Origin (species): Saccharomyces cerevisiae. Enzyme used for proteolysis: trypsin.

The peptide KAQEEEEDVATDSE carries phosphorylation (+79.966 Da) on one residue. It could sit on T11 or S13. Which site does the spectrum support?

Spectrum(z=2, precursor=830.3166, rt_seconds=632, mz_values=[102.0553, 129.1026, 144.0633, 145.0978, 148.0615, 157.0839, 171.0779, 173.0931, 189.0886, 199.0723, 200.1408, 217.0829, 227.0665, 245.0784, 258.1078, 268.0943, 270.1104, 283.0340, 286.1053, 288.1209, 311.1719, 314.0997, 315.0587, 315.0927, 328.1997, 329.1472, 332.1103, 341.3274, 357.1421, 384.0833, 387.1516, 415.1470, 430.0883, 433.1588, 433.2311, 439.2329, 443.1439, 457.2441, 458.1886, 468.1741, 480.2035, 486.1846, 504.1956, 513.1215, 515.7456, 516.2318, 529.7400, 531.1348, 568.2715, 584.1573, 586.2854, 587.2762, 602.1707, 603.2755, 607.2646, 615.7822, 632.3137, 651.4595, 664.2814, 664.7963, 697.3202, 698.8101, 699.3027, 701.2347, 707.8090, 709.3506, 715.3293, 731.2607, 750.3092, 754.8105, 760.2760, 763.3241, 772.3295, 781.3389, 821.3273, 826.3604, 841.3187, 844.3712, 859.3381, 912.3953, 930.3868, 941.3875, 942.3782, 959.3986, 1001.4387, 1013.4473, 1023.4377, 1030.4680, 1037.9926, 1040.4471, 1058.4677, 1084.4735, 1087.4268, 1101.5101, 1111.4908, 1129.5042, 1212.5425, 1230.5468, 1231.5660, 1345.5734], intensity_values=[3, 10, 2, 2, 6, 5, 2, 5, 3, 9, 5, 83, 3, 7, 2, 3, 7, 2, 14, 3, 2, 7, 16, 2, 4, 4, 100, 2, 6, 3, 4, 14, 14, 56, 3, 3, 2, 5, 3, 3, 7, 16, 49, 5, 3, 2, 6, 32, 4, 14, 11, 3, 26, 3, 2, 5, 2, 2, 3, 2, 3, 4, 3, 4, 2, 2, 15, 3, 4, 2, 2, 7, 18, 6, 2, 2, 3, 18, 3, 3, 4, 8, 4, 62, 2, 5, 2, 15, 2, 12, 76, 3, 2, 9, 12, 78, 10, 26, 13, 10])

Localized to S13: KAQEEEEDVATDS[+79.9663]E. Modification at S13 explains y2 at 315.0587, y3 at 430.0883 and b11 at 1230.5468; modification at T11 does not.

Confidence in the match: very strong, 98%
Peak identities: [(332.11, "y3-H3PO4"), (217.08, "y2-H3PO4"), (1129.50, "b10"), (1058.47, "b9"), (959.40, "b8"), (433.16, "y4-H3PO4"), (504.20, "y5-H3PO4"), (531.13, "y4"), (602.17, "y5"), (1230.55, "b11"), (844.37, "b7"), (315.06, "y2"), (715.33, "b6"), (1030.47, "a9"), (584.16, "y5-H2O"), (430.09, "y3"), (1040.45, "b9-H2O"), (1111.49, "b10-H2O"), (586.29, "b5"), (1345.57, "b12"), (1212.54, "b11-H2O"), (1101.51, "a10"), (941.39, "b8-H2O"), (480.20, "b8++"), (270.11, "internal ATD-H2O"), (245.08, "internal ED"), (148.06, "y1"), (529.74, "b9++"), (781.34, "prec-H3PO4++"), (457.24, "b4"), (615.78, "b11++"), (200.14, "b2"), (513.12, "y4-H2O"), (173.09, "internal AT"), (568.27, "b5-H2O"), (328.20, "b3"), (701.23, "y6"), (942.38, "b8-NH3"), (387.15, "internal QEE"), (329.15, "internal AQE"), (458.19, "internal AQEE"), (288.12, "internal ATD"), (384.08, "internal TDS[+79.9663]"), (697.32, "b6-H2O"), (439.23, "b4-H2O"), (227.07, "internal ED-H2O"), (664.28, "b12-H2O++"), (102.06, "immonium E"), (707.81, "b13-H3PO4++"), (821.33, "prec-H2O++"), (258.11, "internal QE"), (607.26, "b11-NH3++"), (145.10, "internal AT-CO"), (826.36, "b7-H2O"), (311.17, "b3-NH3"), (283.03, "internal DS[+79.9663]")]